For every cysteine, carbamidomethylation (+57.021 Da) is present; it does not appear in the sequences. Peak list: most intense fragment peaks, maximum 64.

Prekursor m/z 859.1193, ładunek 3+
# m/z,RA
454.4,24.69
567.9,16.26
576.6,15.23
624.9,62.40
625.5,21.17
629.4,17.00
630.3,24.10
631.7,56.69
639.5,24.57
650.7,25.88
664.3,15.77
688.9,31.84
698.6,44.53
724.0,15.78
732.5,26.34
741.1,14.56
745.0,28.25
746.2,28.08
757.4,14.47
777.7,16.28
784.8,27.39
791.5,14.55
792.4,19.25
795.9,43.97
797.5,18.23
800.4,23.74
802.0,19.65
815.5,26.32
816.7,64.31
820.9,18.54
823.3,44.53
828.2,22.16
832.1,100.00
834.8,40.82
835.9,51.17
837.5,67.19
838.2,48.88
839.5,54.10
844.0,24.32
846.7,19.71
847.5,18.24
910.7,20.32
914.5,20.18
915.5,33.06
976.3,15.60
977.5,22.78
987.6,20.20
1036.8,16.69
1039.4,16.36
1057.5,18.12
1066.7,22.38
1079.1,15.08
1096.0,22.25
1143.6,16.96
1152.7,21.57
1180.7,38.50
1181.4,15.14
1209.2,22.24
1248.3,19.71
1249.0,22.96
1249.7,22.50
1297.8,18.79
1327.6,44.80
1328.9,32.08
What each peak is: y8 = 816.7 | y10 +GY = 1036.8 | y12(2+) +PD = 624.9 | y13(2+) +F = 698.6 | b12 = 1180.7 | b13 +F = 1327.6 | b13(2+) = 664.3 | b22(2+) = 1096.0 | b23(2+) +L = 1152.7
Call: ILQSAQAVAQGLFPDGYGPGGYLPR
Posterior probability: 90%
Lower-ranked matches: none
Molecular formula: C118H179N31O34
Theoretical neutral mass: 2574.3231 Da
Precursor error: +5.0 ppm
Share of listed intensity explained: 18%
Cleavages seen: 6 of 24
Species: Trypanosoma brucei
Order not fixed by the main ion series: I1-L12, P14-D15, G16-Y17, G18-Y22, P24-R25

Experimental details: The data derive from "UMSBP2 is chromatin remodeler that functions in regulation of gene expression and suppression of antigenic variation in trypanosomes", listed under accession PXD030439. The sample is from Trypanosoma brucei. The proteins underwent trypsin digestion. Tandem mass spectra were obtained on LTQ Orbitrap by means of CID fragmentation. Fragment tolerance: 0.5 m/z.